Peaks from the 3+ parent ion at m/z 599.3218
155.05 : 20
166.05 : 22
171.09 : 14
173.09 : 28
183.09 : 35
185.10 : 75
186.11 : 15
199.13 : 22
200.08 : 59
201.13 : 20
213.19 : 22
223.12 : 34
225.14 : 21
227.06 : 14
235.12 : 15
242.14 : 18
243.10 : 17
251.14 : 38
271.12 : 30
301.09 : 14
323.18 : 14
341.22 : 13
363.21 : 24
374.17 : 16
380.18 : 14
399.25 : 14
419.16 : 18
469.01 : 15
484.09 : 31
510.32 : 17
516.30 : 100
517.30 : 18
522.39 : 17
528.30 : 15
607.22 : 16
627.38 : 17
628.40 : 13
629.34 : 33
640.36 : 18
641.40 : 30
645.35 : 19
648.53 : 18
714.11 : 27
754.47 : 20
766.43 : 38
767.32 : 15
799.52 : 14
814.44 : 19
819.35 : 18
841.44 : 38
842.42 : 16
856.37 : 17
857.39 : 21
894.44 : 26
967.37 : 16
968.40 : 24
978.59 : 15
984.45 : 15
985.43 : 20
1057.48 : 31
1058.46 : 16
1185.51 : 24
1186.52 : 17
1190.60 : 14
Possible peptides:
* AQAVLQQYQHLPSFR[Label:13C(6)15N(4)] (99%)
Precursor mass error: +1.7 ppm | Backbone bonds with an ion: 11 of 14 | Source protein: Vacuolar protein sorting-associated protein 51 homolog (VPS51, Q9UID3) | Protein positions: 206-220 | Species: Homo sapiens | Observed mass: 1794.944 Da
Peak labels:
155.05 : 20 [unassigned]
166.05 : 22 [unassigned]
171.09 : 14 [unassigned]
173.09 : 28 [unassigned]
183.09 : 35 [b2-NH3]
185.10 : 75 [y1]
186.11 : 15 [unassigned]
199.13 : 22 [unassigned]
200.08 : 59 [b2]
201.13 : 20 [unassigned]
213.19 : 22 [unassigned]
223.12 : 34 [unassigned]
225.14 : 21 [unassigned]
227.06 : 14 [unassigned]
235.12 : 15 [unassigned]
242.14 : 18 [unassigned]
243.10 : 17 [unassigned]
251.14 : 38 [unassigned]
271.12 : 30 [b3]
301.09 : 14 [unassigned]
323.18 : 14 [unassigned]
341.22 : 13 [unassigned]
363.21 : 24 [unassigned]
374.17 : 16 [unassigned]
380.18 : 14 [unassigned]
399.25 : 14 [unassigned]
419.16 : 18 [y3]
469.01 : 15 [unassigned]
484.09 : 31 [unassigned]
510.32 : 17 [unassigned]
516.30 : 100 [y4]
517.30 : 18 [y4+i]
522.39 : 17 [unassigned]
528.30 : 15 [unassigned]
607.22 : 16 [unassigned]
627.38 : 17 [unassigned]
628.40 : 13 [unassigned]
629.34 : 33 [y5]
640.36 : 18 [unassigned]
641.40 : 30 [unassigned]
645.35 : 19 [unassigned]
648.53 : 18 [unassigned]
714.11 : 27 [y11^2]
754.47 : 20 [unassigned]
766.43 : 38 [y6]
767.32 : 15 [y6+i]
799.52 : 14 [unassigned]
814.44 : 19 [unassigned]
819.35 : 18 [unassigned]
841.44 : 38 [unassigned]
842.42 : 16 [unassigned]
856.37 : 17 [unassigned]
857.39 : 21 [unassigned]
894.44 : 26 [y7]
967.37 : 16 [unassigned]
968.40 : 24 [unassigned]
978.59 : 15 [unassigned]
984.45 : 15 [unassigned]
985.43 : 20 [unassigned]
1057.48 : 31 [y8]
1058.46 : 16 [y8+i]
1185.51 : 24 [y9]
1186.52 : 17 [y9+i]
1190.60 : 14 [unassigned]

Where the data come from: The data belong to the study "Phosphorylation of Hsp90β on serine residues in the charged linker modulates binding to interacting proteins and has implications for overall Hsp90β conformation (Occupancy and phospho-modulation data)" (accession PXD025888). The specimen is from Homo sapiens. Tandem mass spectra were obtained on Orbitrap Fusion. Expect fragment mass errors of up to 0.5 m/z.